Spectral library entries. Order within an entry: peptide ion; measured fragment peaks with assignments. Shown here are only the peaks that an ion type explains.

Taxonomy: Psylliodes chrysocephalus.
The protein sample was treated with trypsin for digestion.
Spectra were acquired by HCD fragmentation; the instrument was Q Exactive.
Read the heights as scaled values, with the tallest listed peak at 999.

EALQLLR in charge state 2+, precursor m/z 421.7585
(84.045, 83) <E-H2O immonium>
(86.097, 999) <L/I immonium>
(101.071, 123) <Q immonium>
(102.055, 88) <a1+>
(157.133, 53) <AL-CO internal>
(158.093, 22) <y1-NH3+>
(173.092, 209) <a2+>
(175.119, 293) <y1+>
(183.076, 129) <b2-H2O+>
(185.128, 24) <AL internal>
(201.087, 183) <b2+>
(214.154, 16) <LQ-CO internal>
(242.150, 160) <LQ internal>
(265.176, 28) <y4++>
(271.176, 32) <y2-NH3+>
(288.203, 282) <y2+>
(296.160, 111) <b3-H2O+>
(313.189, 63) <ALQ internal>
(321.718, 64) <y5++>
(355.231, 16) <LQL internal>
(384.258, 15) <y3-NH3+>
(401.286, 530) <y3+>
(424.217, 49) <b4-H2O+>
(511.335, 26) <y4-H2O+>
(512.319, 219) <y4-NH3+>
(529.345, 369) <y4+>
(642.429, 119) <y5+>
Confidence in the match: 0.99

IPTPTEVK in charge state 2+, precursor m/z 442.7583
(70.066, 597) <P immonium>
(72.082, 19) <V immonium>
(74.061, 35) <T immonium>
(84.045, 41) <E-H2O immonium>
(84.082, 53) <K-NH3 immonium>
(86.097, 838) <L/I immonium>
(102.056, 14) <E immonium>
(129.103, 129) <y1-H2O+>
(130.086, 48) <y1-NH3+>
(147.113, 140) <y1+>
(171.113, 371) <PT-CO internal>
(181.096, 16) <PT-H2O internal>
(183.149, 188) <a2+>
(199.108, 498) <PT internal>
(211.144, 162) <b2+>
(246.181, 199) <y2+>
(287.166, 116) <y5++>
(310.139, 17) <PTE-H2O internal>
(312.192, 20) <b3+>
(328.149, 50) <PTE internal>
(328.684, 126) <y6-H2O++>
(337.689, 20) <y6++>
(377.210, 44) <y7-H2O++>
(386.216, 999) <y7++>
(427.216, 58) <PTEV internal>
(429.196, 16) <TPTE internal>
(476.266, 20) <y4+>
(526.248, 25) <PTPTE internal>
(555.315, 21) <y5-H2O+>
(573.325, 569) <y5+>
(625.318, 16) <PTPTEV internal>
(656.360, 18) <y6-H2O+>
(674.372, 167) <y6+>
(771.421, 139) <y7+>
Confidence in the match: 0.99

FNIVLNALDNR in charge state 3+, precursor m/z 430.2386
(120.081, 509) <F immonium>
(158.092, 78) <y1-NH3+>
(175.119, 575) <y1+>
(259.140, 38) <y4++>
(262.118, 519) <b2+>
(272.134, 108) <y2-NH3+>
(289.162, 897) <y2+>
(327.202, 44) <NIV internal>
(375.202, 427) <b3+>
(398.238, 33) <VLNA internal>
(404.189, 999) <y3+>
(474.269, 206) <b4+>
(517.272, 359) <y4+>
(587.358, 69) <b5+>
(588.307, 215) <y5+>
(702.358, 101) <y6+>
Confidence in the match: 0.99

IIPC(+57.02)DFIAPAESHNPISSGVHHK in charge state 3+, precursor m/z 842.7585
(199.180, 333) <a2+>
(201.123, 30) <IS internal>
(227.175, 101) <b2+>
(230.096, 118) <PC(+57.02)-CO internal>
(258.091, 240) <PC(+57.02) internal>
(266.161, 42) <y2-H2O+>
(276.063, 37) <C(+57.02)D internal>
(284.172, 99) <y2+>
(373.118, 269) <PC(+57.02)D internal>
(421.230, 69) <y3+>
(423.133, 66) <C(+57.02)DF internal>
(520.185, 194) <PC(+57.02)DF internal>
(606.813, 35) <y11++>
(633.269, 136) <PC(+57.02)DFI internal>
(636.275, 58) <PAESHN internal>
(650.330, 51) <y12++>
(704.308, 170) <PC(+57.02)DFIA internal>
(751.386, 86) <y7+>
(767.368, 999) <y21+++>
(789.884, 39) <y15-H2O++>
(790.391, 83) <y15-NH3++>
(798.899, 442) <y15++>
(825.416, 72) <y16-H2O++>
(825.900, 44) <y16-NH3++>
(834.417, 372) <y16++>
(890.959, 170) <y17++>
(961.520, 362) <y9+>
(964.493, 130) <y18++>
(1013.491, 40) <y19-NH3++>
(1022.008, 245) <y19++>
(1075.570, 100) <y10+>
(1102.020, 114) <y20++>
(1150.554, 325) <y21++>
(1596.796, 101) <y15+>
(1667.803, 37) <y16+>
Confidence in the match: 0.99

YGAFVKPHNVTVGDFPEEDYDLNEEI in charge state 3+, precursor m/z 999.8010
(221.092, 317) <b2+>
(243.134, 999) <y2-H2O+>
(292.128, 291) <b3+>
(373.136, 269) <NEE internal>
(394.123, 189) <DYD internal>
(411.201, 195) <a4+>
(439.197, 209) <b4+>
(471.172, 471) <PEED internal>
(507.761, 192) <b9++>
(510.271, 264) <a5+>
(538.270, 323) <b5+>
(557.293, 294) <b10++>
(598.816, 384) <b11-H2O++>
(607.822, 305) <b11++>
(648.343, 226) <b6-H2O+>
(743.377, 849) <b14++>
(749.257, 622) <PEEDYD internal>
(816.914, 681) <b15++>
(994.475, 319) <b18++>
(1051.997, 458) <b19++>
(1113.562, 204) <b10+>
(1191.047, 870) <b21++>
(1247.589, 423) <b22++>
(1304.606, 348) <b23++>
(1313.681, 232) <b12+>
(1485.730, 277) <b14+>
(1632.794, 284) <b15+>
Confidence in the match: 0.99

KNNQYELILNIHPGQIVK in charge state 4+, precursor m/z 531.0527
(147.113, 226) <y1+>
(199.181, 648) <LI-CO internal>
(200.139, 134) <LN-CO internal>
(227.175, 338) <LI internal>
(228.135, 296) <LN internal>
(243.133, 117) <EL internal>
(246.182, 153) <y2+>
(283.140, 114) <PGQ internal>
(293.112, 114) <YE internal>
(341.219, 233) <ILN internal>
(389.732, 157) <y7++>
(396.224, 97) <PGQI internal>
(454.301, 89) <LILN internal>
(468.221, 280) <b4-NH3+>
(485.247, 526) <b4+>
(495.290, 111) <PGQIV internal>
(503.296, 278) <y9++>
(559.838, 817) <y10++>
(616.381, 381) <y11++>
(631.282, 153) <b5-NH3+>
(641.398, 999) <y6+>
(648.311, 284) <b5+>
(672.921, 230) <y12++>
(728.938, 118) <y13-NH3++>
(777.352, 362) <b6+>
(890.443, 213) <b7+>
(1005.589, 196) <y9+>
(1118.672, 131) <y10+>
Confidence in the match: 0.99